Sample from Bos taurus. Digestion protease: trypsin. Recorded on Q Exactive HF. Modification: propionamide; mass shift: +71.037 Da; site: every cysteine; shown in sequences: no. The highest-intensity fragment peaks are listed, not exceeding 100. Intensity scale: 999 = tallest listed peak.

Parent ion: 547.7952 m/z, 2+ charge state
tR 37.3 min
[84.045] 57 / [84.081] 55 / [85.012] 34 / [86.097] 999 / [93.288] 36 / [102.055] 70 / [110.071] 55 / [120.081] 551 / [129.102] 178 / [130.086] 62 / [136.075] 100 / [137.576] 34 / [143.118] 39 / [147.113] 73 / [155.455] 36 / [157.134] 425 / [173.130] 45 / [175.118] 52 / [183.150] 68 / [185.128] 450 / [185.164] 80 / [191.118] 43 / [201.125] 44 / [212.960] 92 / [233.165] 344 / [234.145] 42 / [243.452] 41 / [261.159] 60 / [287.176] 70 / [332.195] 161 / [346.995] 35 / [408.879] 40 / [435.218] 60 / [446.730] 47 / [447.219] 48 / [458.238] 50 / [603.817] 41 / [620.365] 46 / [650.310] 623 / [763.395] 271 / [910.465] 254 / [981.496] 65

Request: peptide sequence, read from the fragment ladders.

Precursor: m/z 547.7952; charge: 2+; neutral mass: 1093.576 Da.

y-ion series, C-terminus onward, starting at 19.018 (water plus a proton):
y1 147.113: +128.095 = K
y2 234.145: +87.032 = S
y4 435.218: +201.073 = perhaps N + S (order unknown)
y6 650.310: +215.092 = perhaps N + T, or Q + S (order unknown)
y7 763.395: +113.085 = L/I
y8 910.465: +147.070 = F
y9 981.496: +71.031 = A
Taking the last y ion from MH+ leaves 113.09 = L/I

Start at 1.007 (a proton) and follow the b series from the N-terminus:
b2 185.128: +184.121 = perhaps A + L/I (order unknown)
b3 332.195: +147.067 = F

What the steps support is LAFL[gap 215.092][gap 201.073]SK; they leave the rest open. L is written for L/I.

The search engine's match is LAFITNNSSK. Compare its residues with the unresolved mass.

215.092 = TN (calculated 215.091)
201.073 = NS (calculated 201.075)
Calculated mass 1093.577 Da; observed 1093.576 Da.

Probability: 99%
Assignments:
| m/z | ion |
|---|---|
| 147.113 | y1 |
| 234.145 | y2 |
| 435.218 | y4 |
| 650.310 | y6 |
| 763.395 | y7 |
| 910.465 | y8 |
| 981.496 | y9 |
| 185.128 | b2 |
| 332.195 | b3 |
| 129.102 | y1-H2O |
| 130.086 | y1-NH3 |
| 446.730 | y8-H2O++ |
| 447.219 | y8-NH3++ |
| 157.134 | a2 |
| 233.165 | internal FI-CO |
| 261.159 | internal FI |
| 84.081 | Imm-K-NH3 |
| 86.097 | Imm-L/I |
| 120.081 | Imm-F |